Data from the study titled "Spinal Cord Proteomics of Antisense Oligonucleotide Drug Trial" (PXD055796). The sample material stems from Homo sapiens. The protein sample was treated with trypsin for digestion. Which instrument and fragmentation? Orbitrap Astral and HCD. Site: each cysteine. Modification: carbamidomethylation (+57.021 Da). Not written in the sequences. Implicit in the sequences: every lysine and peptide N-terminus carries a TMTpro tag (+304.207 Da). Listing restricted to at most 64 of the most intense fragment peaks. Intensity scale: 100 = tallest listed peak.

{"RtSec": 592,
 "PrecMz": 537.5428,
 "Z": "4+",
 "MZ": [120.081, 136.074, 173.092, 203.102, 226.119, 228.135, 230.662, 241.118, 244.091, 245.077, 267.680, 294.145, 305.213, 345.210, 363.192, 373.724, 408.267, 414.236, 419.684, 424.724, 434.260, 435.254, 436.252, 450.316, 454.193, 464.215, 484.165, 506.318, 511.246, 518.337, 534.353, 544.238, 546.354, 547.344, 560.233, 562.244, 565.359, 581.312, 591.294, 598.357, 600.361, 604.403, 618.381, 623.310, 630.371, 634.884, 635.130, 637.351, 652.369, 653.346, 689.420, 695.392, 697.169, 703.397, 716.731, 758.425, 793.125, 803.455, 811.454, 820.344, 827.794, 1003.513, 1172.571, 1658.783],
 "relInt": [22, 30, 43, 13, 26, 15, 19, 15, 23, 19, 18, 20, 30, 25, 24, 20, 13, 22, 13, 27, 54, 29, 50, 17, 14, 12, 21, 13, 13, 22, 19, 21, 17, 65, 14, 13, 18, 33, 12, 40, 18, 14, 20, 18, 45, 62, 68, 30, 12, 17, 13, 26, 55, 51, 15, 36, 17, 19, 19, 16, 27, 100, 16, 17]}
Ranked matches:
1. ELAAEDEQVFLM(+15.99)K [0.90]
Molecular formula: C83[13C]14H157N17[15N]4O30S | Precursor error: -2.6 ppm | Bond coverage: 5 of 12 | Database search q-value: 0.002 | Species: Homo sapiens | Measured neutral mass: 2146.142 Da | Order not shown by the fragments: E5-L11, M12-K13
Peak annotations: 598.357 (y2), 434.260 (b1), 547.344 (b2), 618.381 (b3), 689.420 (b4), 120.081 (immonium F)